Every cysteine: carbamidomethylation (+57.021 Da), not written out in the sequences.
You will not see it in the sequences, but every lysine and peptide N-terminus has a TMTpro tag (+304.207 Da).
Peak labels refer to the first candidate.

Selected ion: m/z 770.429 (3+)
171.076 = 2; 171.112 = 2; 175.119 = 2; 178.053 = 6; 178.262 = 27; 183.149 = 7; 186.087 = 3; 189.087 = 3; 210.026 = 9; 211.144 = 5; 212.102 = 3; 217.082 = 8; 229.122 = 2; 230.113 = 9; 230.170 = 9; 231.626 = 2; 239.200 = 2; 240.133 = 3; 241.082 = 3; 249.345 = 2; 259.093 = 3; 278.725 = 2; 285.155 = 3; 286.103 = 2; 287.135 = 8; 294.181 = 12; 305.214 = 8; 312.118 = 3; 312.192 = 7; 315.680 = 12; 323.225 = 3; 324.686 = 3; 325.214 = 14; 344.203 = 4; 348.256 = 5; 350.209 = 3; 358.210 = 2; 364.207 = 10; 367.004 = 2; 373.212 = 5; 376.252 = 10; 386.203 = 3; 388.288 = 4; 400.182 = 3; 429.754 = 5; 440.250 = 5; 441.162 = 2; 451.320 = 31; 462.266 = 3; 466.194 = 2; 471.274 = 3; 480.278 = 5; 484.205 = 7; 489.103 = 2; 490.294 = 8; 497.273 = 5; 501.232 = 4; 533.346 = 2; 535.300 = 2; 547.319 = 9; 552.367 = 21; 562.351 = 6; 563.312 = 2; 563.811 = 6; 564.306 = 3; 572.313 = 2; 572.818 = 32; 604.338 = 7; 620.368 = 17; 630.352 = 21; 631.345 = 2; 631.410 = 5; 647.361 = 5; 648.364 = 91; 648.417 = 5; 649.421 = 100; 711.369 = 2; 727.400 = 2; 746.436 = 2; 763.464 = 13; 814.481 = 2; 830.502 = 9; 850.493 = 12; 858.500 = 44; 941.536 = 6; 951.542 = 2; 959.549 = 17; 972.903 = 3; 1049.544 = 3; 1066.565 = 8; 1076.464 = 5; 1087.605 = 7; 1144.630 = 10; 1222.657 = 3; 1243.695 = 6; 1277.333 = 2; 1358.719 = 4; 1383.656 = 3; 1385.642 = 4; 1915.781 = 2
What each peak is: 451.320 [y1], 552.367 [y2], 649.421 [y3], 325.214 [y3++], 763.464 [y4], 850.493 [y5], 951.542 [y6], 1066.565 [y7], 1222.657 [y9], 376.252 [b1], 490.294 [b2], 547.319 [b3], 648.364 [b4], 858.500 [b6], 959.549 [b7], 1087.605 [b8], 1144.630 [b9], 1243.695 [b10], 1358.719 [b11], 631.410 [y3-H2O], 746.436 [y4-NH3], 1049.544 [y7-NH3], 630.352 [b4-H2O], 727.400 [b5-H2O], 941.536 [b7-H2O], 348.256 [a1], 620.368 [a4], 830.502 [a6], 171.076 [internal-TS-H2O], 183.149 [internal-PI-CO], 186.087 [internal-QG], 189.087 [internal-TS], 211.144 [internal-PI], 212.102 [internal-NP], 217.082 [internal-DT], 230.113 [internal-TQ], 285.155 [internal-QGV], 287.135 [internal-TQG], 294.181 [internal-TPI-H2O], 312.192 [internal-TPI], 386.203 [internal-TQGV], 400.182 [internal-QGVD], 440.250 [internal-PITQ], 497.273 [internal-PITQG], 305.214 [cleaved tag]
ID: ANGTPITQGVDTSNPTK
Confidence in the match: near certain
Other candidates: n/a
Theoretical neutral mass: 2308.2520 Da; Explained intensity: 69%

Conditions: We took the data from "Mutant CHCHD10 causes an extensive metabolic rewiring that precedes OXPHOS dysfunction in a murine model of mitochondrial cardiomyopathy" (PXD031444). The sample is from Mus musculus. The sample: material: heart. The digest was prepared with trypsin. Instrument: Orbitrap Fusion Lumos; fragmentation: HCD.